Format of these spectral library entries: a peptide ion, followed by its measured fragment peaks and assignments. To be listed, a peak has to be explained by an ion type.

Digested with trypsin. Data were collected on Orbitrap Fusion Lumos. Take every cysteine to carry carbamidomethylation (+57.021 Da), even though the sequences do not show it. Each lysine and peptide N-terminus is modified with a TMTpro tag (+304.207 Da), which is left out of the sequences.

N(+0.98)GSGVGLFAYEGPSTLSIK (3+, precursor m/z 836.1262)
m/z: 120.081, relInt: 0.172, annotation: F immonium
m/z: 293.113, relInt: 0.066, annotation: internal-YE
m/z: 305.214, relInt: 0.059, annotation: whole tag
m/z: 420.242, relInt: 0.248, annotation: b1
m/z: 451.320, relInt: 1.000, annotation: y1
m/z: 564.404, relInt: 0.483, annotation: y2
m/z: 621.317, relInt: 0.176, annotation: b4
m/z: 651.436, relInt: 0.706, annotation: y3
m/z: 720.384, relInt: 0.160, annotation: b5
m/z: 764.521, relInt: 0.292, annotation: y4
m/z: 777.405, relInt: 0.517, annotation: b6
m/z: 862.497, relInt: 0.131, annotation: a7
m/z: 865.570, relInt: 0.077, annotation: y5
m/z: 890.489, relInt: 0.563, annotation: b7
m/z: 1037.558, relInt: 0.230, annotation: b8
m/z: 1049.650, relInt: 0.146, annotation: y7
m/z: 1106.676, relInt: 0.112, annotation: y8
m/z: 1108.593, relInt: 0.291, annotation: b9
m/z: 1271.658, relInt: 0.075, annotation: b10
m/z: 1272.667, relInt: 0.100, annotation: b10 13C
Confidence in the match: firm

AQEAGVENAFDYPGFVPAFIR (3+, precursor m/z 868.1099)
m/z: 120.081, relInt: 0.081, annotation: F immonium
m/z: 136.075, relInt: 0.074, annotation: Y immonium
m/z: 155.082, relInt: 0.057, annotation: internal-PG
m/z: 175.119, relInt: 0.052, annotation: y1
m/z: 226.082, relInt: 0.029, annotation: internal-EN-H2O
m/z: 229.118, relInt: 0.019, annotation: internal-VE
m/z: 244.093, relInt: 0.044, annotation: internal-EN
m/z: 263.102, relInt: 0.028, annotation: internal-FD
m/z: 288.204, relInt: 0.026, annotation: y2
m/z: 297.119, relInt: 0.031, annotation: internal-ENA-H2O
m/z: 302.149, relInt: 0.144, annotation: internal-PGF
m/z: 315.129, relInt: 0.042, annotation: internal-ENA
m/z: 316.165, relInt: 0.057, annotation: internal-PAF
m/z: 334.140, relInt: 0.030, annotation: internal-AFD
m/z: 376.252, relInt: 0.076, annotation: b1
m/z: 401.218, relInt: 0.074, annotation: internal-PGFV
m/z: 418.244, relInt: 0.031, annotation: y3-NH3
m/z: 435.269, relInt: 0.023, annotation: y3
m/z: 448.182, relInt: 0.032, annotation: internal-NAFD
m/z: 502.288, relInt: 0.053, annotation: y9++
m/z: 504.309, relInt: 0.111, annotation: b2
m/z: 586.334, relInt: 0.086, annotation: y5-NH3
m/z: 603.360, relInt: 0.546, annotation: y5
m/z: 633.352, relInt: 0.263, annotation: b3
m/z: 676.397, relInt: 0.022, annotation: a4
m/z: 702.429, relInt: 0.127, annotation: y6
m/z: 704.390, relInt: 0.236, annotation: b4
m/z: 743.399, relInt: 0.039, annotation: b5-H2O
m/z: 761.410, relInt: 0.715, annotation: b5
m/z: 832.481, relInt: 0.060, annotation: a6
m/z: 842.469, relInt: 0.037, annotation: b6-H2O
m/z: 849.495, relInt: 0.103, annotation: y7
m/z: 860.479, relInt: 0.372, annotation: b6
m/z: 906.518, relInt: 0.149, annotation: y8
m/z: 986.547, relInt: 0.034, annotation: y9-NH3
m/z: 989.522, relInt: 0.177, annotation: b7
m/z: 1003.571, relInt: 1.000, annotation: y9
m/z: 1103.558, relInt: 0.070, annotation: b8
m/z: 1166.634, relInt: 0.194, annotation: y10
m/z: 1174.601, relInt: 0.070, annotation: b9
m/z: 1281.661, relInt: 0.145, annotation: y11
m/z: 1428.727, relInt: 0.091, annotation: y12
m/z: 1436.695, relInt: 0.072, annotation: b11
m/z: 1599.747, relInt: 0.026, annotation: b12
Confidence in the match: firm

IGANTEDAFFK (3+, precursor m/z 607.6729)
m/z: 120.080, relInt: 0.444, annotation: F immonium
m/z: 305.213, relInt: 0.144, annotation: whole tag
m/z: 346.125, relInt: 0.066, annotation: internal-TED
m/z: 418.297, relInt: 0.289, annotation: b1
m/z: 451.319, relInt: 1.000, annotation: y1
m/z: 475.319, relInt: 0.212, annotation: b2
m/z: 546.357, relInt: 0.380, annotation: b3
m/z: 598.387, relInt: 0.618, annotation: y2
m/z: 660.399, relInt: 0.355, annotation: b4
m/z: 743.438, relInt: 0.067, annotation: b5-H2O
m/z: 745.460, relInt: 0.178, annotation: y3
m/z: 761.449, relInt: 0.095, annotation: b5
m/z: 816.497, relInt: 0.048, annotation: y4
m/z: 1005.521, relInt: 0.152, annotation: b7
m/z: 1076.548, relInt: 0.104, annotation: b8
Confidence in the match: firm